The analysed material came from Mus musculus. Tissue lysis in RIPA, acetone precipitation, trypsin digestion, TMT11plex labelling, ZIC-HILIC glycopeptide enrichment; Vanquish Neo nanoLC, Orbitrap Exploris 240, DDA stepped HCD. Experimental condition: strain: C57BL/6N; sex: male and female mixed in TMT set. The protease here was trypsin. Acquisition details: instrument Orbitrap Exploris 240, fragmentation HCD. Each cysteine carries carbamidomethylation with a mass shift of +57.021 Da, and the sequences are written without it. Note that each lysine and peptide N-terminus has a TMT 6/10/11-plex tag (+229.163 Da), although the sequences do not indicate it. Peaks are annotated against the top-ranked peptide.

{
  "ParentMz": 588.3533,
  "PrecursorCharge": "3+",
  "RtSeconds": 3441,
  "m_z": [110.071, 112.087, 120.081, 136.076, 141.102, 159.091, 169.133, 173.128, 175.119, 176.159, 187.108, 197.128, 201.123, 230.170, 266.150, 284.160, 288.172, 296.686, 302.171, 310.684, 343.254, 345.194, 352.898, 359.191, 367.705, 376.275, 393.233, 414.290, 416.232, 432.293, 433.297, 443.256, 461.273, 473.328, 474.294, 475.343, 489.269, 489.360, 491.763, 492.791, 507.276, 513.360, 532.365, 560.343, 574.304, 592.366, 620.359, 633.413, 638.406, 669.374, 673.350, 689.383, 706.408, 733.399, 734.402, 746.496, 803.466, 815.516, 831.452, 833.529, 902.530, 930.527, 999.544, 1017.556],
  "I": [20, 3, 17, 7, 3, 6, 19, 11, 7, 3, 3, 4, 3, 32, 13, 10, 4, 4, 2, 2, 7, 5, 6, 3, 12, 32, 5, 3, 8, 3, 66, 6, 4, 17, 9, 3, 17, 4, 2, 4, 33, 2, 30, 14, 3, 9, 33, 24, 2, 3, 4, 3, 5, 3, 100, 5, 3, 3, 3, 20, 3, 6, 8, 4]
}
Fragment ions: {"Imm-Y": 136.076, "internal-PV-CO": 169.133, "internal-SL-CO": 173.128, "internal-VS": 187.108, "internal-PV": 197.128, "internal-SL": 201.123, "tag ion": 230.170, "internal-PVS-H2O": 266.150, "internal-PVS": 284.160, "internal-SLT": 302.171, "y1": 376.275, "b1": 393.233, "y2": 433.297, "b2-H2O": 489.269, "b2": 507.276, "y3": 532.365, "a3": 592.366, "b3": 620.359, "y4": 633.413, "a4": 706.408, "b4": 734.402, "y5": 746.496, "y6-H2O": 815.516, "b5": 831.452, "y6": 833.529, "a6": 902.530, "b6": 930.527, "b7-H2O": 999.544, "b7": 1017.556}
Interpretation: YNINPVSLTVGK (prob. 99%)
Modifications: only the fixed ones
Monoisotopic mass: 1762.0395 Da
Mass error: -0.8 ppm
Matched intensity: 72%
Bonds covered: 11 of 11
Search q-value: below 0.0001
Protein's organism: Mus musculus
Neutral mass: 1762.038 Da
Order not fixed by the main ion series: none